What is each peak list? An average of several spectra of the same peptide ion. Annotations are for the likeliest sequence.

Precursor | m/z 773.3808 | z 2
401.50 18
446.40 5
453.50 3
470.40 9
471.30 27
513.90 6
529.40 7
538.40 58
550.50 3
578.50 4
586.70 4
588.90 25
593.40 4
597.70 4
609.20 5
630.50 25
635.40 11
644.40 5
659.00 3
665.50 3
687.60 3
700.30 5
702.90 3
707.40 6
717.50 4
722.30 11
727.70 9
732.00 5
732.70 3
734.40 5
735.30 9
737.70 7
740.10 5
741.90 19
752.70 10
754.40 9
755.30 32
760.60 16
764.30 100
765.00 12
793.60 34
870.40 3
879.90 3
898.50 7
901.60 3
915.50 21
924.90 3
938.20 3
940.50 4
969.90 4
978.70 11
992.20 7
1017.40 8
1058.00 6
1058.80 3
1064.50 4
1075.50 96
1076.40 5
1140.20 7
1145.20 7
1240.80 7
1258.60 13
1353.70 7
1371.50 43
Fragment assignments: [(401.50, "y3"), (529.40, "y4"), (630.50, "y5"), (793.60, "y6"), (978.70, "y8"), (1075.50, "y9"), (538.40, "y9 2+"), (588.90, "y10 2+"), (471.30, "b4"), (1017.40, "b9"), (1258.60, "b11"), (1371.50, "b12"), (550.50, "b5-H2O"), (735.30, "b7-H2O"), (898.50, "b8-H2O"), (1353.70, "b12-H2O"), (764.30, "prec-H2O 2+"), (1076.40, "y9 M+1")]
Proposed peptide: E(-18.01)EETPGQYTQLLR (confidence 99%)
Mods: cyclisation to pyroglutamate on E1
Formula: C67H104N18O24
Calculated monoisotopic mass: 1544.7471 Da
Backbone bonds with an ion: 9 of 12
From protein: Fatty acid synthase subunit beta (fas1, Q9UUG0)
Position in protein: 81-93

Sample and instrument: The material is from Schizosaccharomyces pombe. Which fragmentation method? CID. The fragment scans are low resolution (about ±0.5 m/z).